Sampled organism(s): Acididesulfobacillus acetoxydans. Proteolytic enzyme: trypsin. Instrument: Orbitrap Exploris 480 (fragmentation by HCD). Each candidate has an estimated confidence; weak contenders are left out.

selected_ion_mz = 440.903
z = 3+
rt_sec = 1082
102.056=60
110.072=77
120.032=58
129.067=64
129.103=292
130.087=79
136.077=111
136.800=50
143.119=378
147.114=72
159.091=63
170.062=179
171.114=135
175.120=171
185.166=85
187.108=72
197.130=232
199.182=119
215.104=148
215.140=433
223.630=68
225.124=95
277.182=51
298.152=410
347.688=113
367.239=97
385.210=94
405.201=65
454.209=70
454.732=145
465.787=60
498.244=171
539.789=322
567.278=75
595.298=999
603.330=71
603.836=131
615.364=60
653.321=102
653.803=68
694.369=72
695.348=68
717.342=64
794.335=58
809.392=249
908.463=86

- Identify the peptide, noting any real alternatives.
  EIGIVDVPGHER
Estimated confidence: 99%

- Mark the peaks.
  102.056 = a1; 110.072 = immonium H; 143.119 = int. IG-28; 171.114 = int. IG; 175.120 = y1; 187.108 = int. VD-28; 197.130 = int. VP; 215.104 = int. VD; 215.140 = a2; 225.124 = b2-18; 298.152 = y5^2; 347.688 = y6^2; 385.210 = int. GIVD; 405.201 = y7^2; 454.732 = y8^2; 498.244 = y4; 539.789 = y10^2; 595.298 = y5; 694.369 = y6; 809.392 = y7; 908.463 = y8